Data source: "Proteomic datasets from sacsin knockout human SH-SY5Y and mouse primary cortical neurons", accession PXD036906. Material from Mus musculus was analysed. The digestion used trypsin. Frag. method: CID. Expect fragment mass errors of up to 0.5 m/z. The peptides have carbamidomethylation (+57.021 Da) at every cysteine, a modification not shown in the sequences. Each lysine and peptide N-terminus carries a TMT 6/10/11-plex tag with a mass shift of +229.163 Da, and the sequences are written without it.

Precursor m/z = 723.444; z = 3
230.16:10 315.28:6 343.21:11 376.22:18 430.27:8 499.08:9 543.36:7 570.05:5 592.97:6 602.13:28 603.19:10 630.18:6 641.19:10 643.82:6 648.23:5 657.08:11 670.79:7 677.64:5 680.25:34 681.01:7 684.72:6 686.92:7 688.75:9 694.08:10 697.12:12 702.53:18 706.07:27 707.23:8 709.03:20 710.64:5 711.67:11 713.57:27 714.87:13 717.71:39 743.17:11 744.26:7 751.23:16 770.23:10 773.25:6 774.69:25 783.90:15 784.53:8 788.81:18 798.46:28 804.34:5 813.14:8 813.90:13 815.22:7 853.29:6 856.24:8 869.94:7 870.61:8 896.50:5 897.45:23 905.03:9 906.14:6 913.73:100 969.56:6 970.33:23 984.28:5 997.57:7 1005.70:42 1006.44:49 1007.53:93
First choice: ISLSILQQQLGRPEK
Reliability: high
Other contenders: none in contention
Mods: only the fixed ones
Molecular formula: C91[13C]8H172N24[15N]2O27
Matched intensity: 37%
Backbone bonds with an ion: 11 of 14
Protein match: General transcription factor IIIC, polypeptide 3 (Gtf3c3, Q3TMP1)
Position in protein: 490-504
Protein's organism: Mus musculus
Order not fixed by the main ion series: Q8-L10, P13-E14
Fragment assignments: {"b1": 343.21, "y1": 376.22, "b2": 430.27, "b3": 543.36, "y8^2+": 592.97, "y3": 602.13, "y3 iso1": 603.19, "b4": 630.18, "y9^2+": 657.08, "b11^2+": 706.07, "y10^2+": 713.57, "b5": 743.17, "b5 iso1": 744.26, "y11^2+": 770.23, "b12^2+": 783.90, "y12^2+": 813.90, "y5": 815.22, "b6": 856.24, "y13^2+": 869.94, "b14^2+": 897.45, "y14^2+": 913.73, "b7": 984.28}